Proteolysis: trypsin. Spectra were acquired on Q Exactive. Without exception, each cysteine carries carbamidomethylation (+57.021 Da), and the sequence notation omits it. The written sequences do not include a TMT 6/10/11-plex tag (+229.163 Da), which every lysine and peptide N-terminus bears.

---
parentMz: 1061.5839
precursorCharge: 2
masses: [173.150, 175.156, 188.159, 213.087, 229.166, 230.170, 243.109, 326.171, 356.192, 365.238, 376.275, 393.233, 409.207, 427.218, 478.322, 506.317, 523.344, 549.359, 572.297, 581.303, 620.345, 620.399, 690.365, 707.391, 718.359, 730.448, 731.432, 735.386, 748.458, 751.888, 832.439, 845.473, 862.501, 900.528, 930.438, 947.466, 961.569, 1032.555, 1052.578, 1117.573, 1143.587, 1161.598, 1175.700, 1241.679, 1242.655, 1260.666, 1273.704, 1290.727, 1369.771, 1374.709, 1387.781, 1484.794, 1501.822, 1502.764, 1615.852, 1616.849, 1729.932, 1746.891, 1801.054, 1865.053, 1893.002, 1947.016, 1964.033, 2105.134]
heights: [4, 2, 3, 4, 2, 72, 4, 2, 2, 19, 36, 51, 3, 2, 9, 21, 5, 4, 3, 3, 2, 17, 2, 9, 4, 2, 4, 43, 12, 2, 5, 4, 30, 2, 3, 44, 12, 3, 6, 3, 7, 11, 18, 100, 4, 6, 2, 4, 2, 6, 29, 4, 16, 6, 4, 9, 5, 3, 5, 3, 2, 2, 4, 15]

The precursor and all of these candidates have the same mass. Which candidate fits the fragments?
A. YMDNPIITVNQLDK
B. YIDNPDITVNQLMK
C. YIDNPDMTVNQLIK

B; YIDNPDITVNQLMK.

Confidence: secure
Fragment matches:
mz,ion
376.275,y1
620.399,y3
748.458,y4
862.501,y5
961.569,y6
1175.700,y8
1290.727,y9
1387.781,y10
1501.822,y11
1616.849,y12
1729.932,y13
393.233,b1
506.317,b2
735.386,b4
832.439,b5
947.466,b6
1161.598,b8
1260.666,b9
1374.709,b10
1502.764,b11
1615.852,b12
1746.891,b13
730.448,y4-H2O
731.432,y4-NH3
845.473,y5-NH3
1273.704,y9-NH3
1369.771,y10-H2O
1484.794,y11-NH3
718.359,b4-NH3
930.438,b6-NH3
1143.587,b8-H2O
1242.655,b9-H2O
365.238,a1
478.322,a2
707.391,a4
1052.578,precursor-H2O 2+
213.087,int. PD
243.109,int. NQ
326.171,int. PDI
356.192,int. NQL
427.218,int. PDIT
230.170,tag ion